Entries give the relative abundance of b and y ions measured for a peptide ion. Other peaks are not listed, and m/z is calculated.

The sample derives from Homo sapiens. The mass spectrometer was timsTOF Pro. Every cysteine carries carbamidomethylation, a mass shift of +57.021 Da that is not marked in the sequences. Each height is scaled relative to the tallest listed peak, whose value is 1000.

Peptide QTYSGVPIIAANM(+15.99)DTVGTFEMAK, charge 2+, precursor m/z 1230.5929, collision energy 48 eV
Peak: 636.299, Intensity: 726 [b6]
Peak: 783.371, Intensity: 381 [y7]
Peak: 846.436, Intensity: 476 [b8]
Peak: 882.439, Intensity: 1000 [y8]
Peak: 983.487, Intensity: 536 [y9]
Peak: 1030.557, Intensity: 119 [b10]

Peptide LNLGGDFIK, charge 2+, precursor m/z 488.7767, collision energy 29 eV
Peak: 228.134, Intensity: 510 [b2]
Peak: 579.314, Intensity: 629 [y5]
Peak: 636.335, Intensity: 1000 [y6]
Peak: 749.419, Intensity: 752 [y7]
Peak: 863.462, Intensity: 213 [y8]

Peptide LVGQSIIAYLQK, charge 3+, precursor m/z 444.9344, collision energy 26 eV
Peak: 275.171, Intensity: 529 [y2]
Peak: 388.255, Intensity: 488 [y3]
Peak: 398.240, Intensity: 407 [b4]
Peak: 485.272, Intensity: 488 [b5]
Peak: 551.319, Intensity: 587 [y4]
Peak: 598.356, Intensity: 506 [b6]
Peak: 622.356, Intensity: 1000 [y5]
Peak: 711.440, Intensity: 558 [b7]
Peak: 735.440, Intensity: 512 [y6]
Peak: 848.524, Intensity: 140 [y7]
Peak: 935.556, Intensity: 459 [y8]

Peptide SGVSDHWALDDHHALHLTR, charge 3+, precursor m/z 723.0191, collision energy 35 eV
Peak: 389.251, Intensity: 435 [y3]
Peak: 424.248, Intensity: 830 [y7(2+)]
Peak: 446.188, Intensity: 571 [b5]
Peak: 492.778, Intensity: 844 [y8(2+)]
Peak: 526.310, Intensity: 660 [y4]
Peak: 550.291, Intensity: 871 [y9(2+)]
Peak: 639.394, Intensity: 143 [y5]
Peak: 660.784, Intensity: 912 [b12(2+)]
Peak: 699.865, Intensity: 830 [y12(2+)]
Peak: 710.431, Intensity: 1000 [y6]
Peak: 729.313, Intensity: 714 [b13(2+)]
Peak: 769.326, Intensity: 571 [b7]
Peak: 840.363, Intensity: 599 [b8]
Peak: 847.490, Intensity: 170 [y7]
Peak: 953.448, Intensity: 599 [b9]
Peak: 1011.998, Intensity: 544 [y17(2+)]

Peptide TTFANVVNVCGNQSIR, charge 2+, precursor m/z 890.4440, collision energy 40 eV
Peak: 288.203, Intensity: 101 [y2]
Peak: 350.171, Intensity: 155 [b3]
Peak: 375.235, Intensity: 42 [y3]
Peak: 421.208, Intensity: 186 [b4]
Peak: 503.294, Intensity: 41 [y4]
Peak: 535.251, Intensity: 442 [b5]
Peak: 617.337, Intensity: 118 [y5]
Peak: 634.320, Intensity: 596 [b6]
Peak: 674.358, Intensity: 442 [y6]
Peak: 733.388, Intensity: 190 [b7]
Peak: 834.389, Intensity: 799 [y7]
Peak: 847.431, Intensity: 93 [b8]
Peak: 933.457, Intensity: 289 [y8]
Peak: 946.499, Intensity: 219 [b9]
Peak: 1047.500, Intensity: 532 [y9]
Peak: 1106.530, Intensity: 93 [b10]
Peak: 1146.568, Intensity: 1000 [y10]
Peak: 1163.551, Intensity: 61 [b11]
Peak: 1245.637, Intensity: 146 [y11]
Peak: 1277.594, Intensity: 47 [b12]
Peak: 1359.680, Intensity: 206 [y12]
Peak: 1405.653, Intensity: 63 [b13]
Peak: 1430.717, Intensity: 117 [y13]
Peak: 1577.785, Intensity: 8 [y14]

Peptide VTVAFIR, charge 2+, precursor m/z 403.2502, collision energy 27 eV
Peak: 288.203, Intensity: 294 [y2]
Peak: 435.271, Intensity: 621 [y3]
Peak: 506.309, Intensity: 879 [y4]
Peak: 605.377, Intensity: 1000 [y5]
Peak: 706.425, Intensity: 598 [y6]